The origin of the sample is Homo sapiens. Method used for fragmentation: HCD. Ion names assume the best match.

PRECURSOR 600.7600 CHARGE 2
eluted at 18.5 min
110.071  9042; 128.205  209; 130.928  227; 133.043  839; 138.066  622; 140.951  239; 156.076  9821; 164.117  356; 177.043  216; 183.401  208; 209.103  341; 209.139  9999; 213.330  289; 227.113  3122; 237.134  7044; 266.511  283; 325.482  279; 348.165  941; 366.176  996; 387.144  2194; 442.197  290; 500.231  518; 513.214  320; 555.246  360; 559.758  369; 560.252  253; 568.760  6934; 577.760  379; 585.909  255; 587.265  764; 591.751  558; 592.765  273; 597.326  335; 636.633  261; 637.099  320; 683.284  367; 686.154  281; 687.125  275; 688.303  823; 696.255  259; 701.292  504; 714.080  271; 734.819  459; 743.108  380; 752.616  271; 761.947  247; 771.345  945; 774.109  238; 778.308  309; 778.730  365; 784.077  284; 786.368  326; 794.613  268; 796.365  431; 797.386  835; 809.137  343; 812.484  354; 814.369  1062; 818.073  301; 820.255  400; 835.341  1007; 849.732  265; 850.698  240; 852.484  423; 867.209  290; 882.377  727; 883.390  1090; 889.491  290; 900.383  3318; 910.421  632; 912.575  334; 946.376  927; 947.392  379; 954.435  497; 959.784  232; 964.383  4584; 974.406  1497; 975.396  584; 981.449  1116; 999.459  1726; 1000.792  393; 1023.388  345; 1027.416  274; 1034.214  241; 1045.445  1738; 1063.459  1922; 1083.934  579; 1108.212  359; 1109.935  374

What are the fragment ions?
209.139 = a2+; 156.076 = y1+; 110.071 = immonium H; 237.134 = b2+; 568.760 = precursor-CH4SO++; 964.383 = y8+; 900.383 = y8-CH4SO+; 227.113 = y2+; 387.144 = y3+; 1063.459 = y9+; 1045.445 = b9+; 999.459 = y9-CH4SO+; 974.406 = b8+; 981.449 = b9-CH4SO+; 814.369 = b7+; 835.341 = y7+; 366.176 = b3+; 771.345 = y7-CH4SO+; 348.165 = b3-H2O+; 946.376 = y8-H2O+; 133.043 = immonium C(cam); 688.303 = y6+; 587.265 = y5+; 138.066 = y1-H2O+; 591.751 = precursor-H2O++; 500.231 = y4+; 701.292 = b6+; 796.365 = b7-H2O+; 683.284 = b6-H2O+; 209.103 = y2-H2O+; 513.214 = b4+

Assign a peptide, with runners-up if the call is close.
HVEM(ox)TSLC(cam)AH (high, 99%)